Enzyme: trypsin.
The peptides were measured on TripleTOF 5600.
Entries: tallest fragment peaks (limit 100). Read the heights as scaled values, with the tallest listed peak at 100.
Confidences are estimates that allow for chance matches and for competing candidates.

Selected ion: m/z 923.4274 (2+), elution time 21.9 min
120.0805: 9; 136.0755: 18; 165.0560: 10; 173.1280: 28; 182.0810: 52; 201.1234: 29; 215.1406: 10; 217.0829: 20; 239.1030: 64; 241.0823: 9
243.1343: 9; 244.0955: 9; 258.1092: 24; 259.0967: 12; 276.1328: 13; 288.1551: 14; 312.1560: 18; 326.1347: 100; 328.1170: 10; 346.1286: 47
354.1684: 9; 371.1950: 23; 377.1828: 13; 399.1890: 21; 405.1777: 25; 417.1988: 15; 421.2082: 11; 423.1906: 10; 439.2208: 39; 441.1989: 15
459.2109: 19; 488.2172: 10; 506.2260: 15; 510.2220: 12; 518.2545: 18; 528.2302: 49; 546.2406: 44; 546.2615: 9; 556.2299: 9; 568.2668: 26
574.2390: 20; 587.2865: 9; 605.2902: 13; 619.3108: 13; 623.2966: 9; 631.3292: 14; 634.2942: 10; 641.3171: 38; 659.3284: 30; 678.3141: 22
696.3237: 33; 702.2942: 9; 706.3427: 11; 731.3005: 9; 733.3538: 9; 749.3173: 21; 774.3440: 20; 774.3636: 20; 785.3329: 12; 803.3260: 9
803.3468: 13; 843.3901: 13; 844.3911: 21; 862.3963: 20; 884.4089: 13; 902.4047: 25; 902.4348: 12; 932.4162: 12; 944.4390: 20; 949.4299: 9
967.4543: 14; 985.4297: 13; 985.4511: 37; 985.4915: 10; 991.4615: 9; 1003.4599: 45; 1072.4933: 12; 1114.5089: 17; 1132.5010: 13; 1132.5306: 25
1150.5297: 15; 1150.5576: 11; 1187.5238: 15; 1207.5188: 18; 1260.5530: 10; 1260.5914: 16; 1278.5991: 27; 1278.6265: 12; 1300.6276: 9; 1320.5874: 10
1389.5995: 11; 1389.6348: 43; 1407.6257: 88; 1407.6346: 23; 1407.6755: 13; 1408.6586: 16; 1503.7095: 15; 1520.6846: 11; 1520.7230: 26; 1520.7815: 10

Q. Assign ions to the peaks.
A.
| m/z | ion |
|---|---|
| 326.1347 | y3 |
| 1407.6257 | b12 |
| 239.1030 | y2 |
| 182.0810 | y1 |
| 528.2302 | b5-H2O |
| 1003.4599 | b9 |
| 546.2406 | b5 |
| 439.2208 | y4 |
| 641.3171 | b6-H2O |
| 985.4511 | b9-H2O |
| 696.3237 | y6 |
| 659.3284 | b6 |
| 201.1234 | b2 |
| 173.1280 | a2 |
| 1278.5991 | b11 |
| 568.2668 | y5 |
| 1520.7230 | b13 |
| 902.4047 | b8 |
| 405.1777 | internal FQE |
| 258.1092 | internal QE |
| 371.1950 | internal QEL |
| 678.3141 | y6-H2O |
| 399.1890 | b4-H2O |
| 217.0829 | internal SE |
| 944.4390 | y8 |
| 774.3440 | b7 |
| 459.2109 | internal ISEE |
| 136.0755 | Y immonium |
| 1260.5914 | b11-H2O |
| 1187.5238 | y10 |
| 506.2260 | internal TFQE |
| 417.1988 | b4 |
| 1503.7095 | b13-NH3 |
| 1150.5297 | b10 |
| 288.1551 | b3 |
| 631.3292 | a6 |
| 884.4089 | b8-H2O |
| 843.3901 | y7 |
| 276.1328 | internal FQ |
| 1132.5010 | b10-H2O |
| 377.1828 | internal QTF |
| 1072.4933 | y9 |
| 421.2082 | y4-H2O |
| 1389.5995 | b12-H2O |
| 215.1406 | internal EL-CO |
| 1300.6276 | y11 |
| 120.0805 | F immonium |
| 243.1343 | internal EL |
| 244.0955 | internal DQ |

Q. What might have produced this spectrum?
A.
* SISEELDQTFQELSGY (prob. 0.99)

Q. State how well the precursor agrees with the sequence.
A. Computed m/z 923.4231, giving +4.7 ppm error.

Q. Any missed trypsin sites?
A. No missed sites.

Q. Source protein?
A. Tropomyosin (A0AAF5CZI8), residues 347 to 362; the same sequence is also encoded elsewhere (other genes: 1).